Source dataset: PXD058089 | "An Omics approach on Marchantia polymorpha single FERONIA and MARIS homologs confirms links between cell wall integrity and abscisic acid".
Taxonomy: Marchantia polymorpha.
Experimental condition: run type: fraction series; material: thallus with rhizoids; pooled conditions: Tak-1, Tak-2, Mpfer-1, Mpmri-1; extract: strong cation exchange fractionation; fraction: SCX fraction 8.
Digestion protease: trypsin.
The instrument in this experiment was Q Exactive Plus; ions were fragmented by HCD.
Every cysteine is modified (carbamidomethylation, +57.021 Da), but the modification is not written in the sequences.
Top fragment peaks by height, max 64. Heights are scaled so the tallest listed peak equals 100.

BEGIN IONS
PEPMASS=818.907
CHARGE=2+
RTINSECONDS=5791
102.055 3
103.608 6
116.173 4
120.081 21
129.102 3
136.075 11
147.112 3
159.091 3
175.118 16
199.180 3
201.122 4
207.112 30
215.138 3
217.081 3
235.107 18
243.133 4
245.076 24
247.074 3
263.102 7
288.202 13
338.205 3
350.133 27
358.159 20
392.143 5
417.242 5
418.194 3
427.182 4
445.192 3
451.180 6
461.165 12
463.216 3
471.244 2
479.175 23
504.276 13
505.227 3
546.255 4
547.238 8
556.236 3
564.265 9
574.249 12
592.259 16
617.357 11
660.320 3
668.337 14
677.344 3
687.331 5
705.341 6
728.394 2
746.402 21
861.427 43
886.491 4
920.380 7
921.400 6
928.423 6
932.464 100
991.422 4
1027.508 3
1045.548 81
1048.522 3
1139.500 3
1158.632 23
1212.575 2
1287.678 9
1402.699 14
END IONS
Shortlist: {"SFDELLADELSELR": 0.99}
Mods: none | Elemental formula: C71H113N17O27 | Theoretical neutral mass: 1635.7992 Da | Cleavages seen: 12 of 13 | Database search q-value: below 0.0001 | Measured neutral mass: 1635.799 Da
Explained peaks: 102.055 immonium E, 120.081 immonium F, 175.118 y1, 201.122 internal-LS, 207.112 a2, 215.138 internal-EL-CO, 217.081 internal-SE, 235.107 b2, 243.133 internal-EL, 245.076 internal-DE, 263.102 internal-FD, 288.202 y2, 350.133 b3, 358.159 internal-DEL, 392.143 internal-FDE, 417.242 y3, 445.192 internal-DELS, 451.180 a4, 461.165 b4-H2O, 471.244 internal-DELL, 479.175 b4, 504.276 y4, 505.227 internal-FDEL, 564.265 a5, 574.249 b5-H2O, 592.259 b5, 617.357 y5, 677.344 a6, 687.331 b6-H2O, 705.341 b6, 728.394 y6-H2O, 746.402 y6, 861.427 y7, 932.464 y8, 1045.548 y9, 1158.632 y10, 1287.678 y11, 1402.699 y12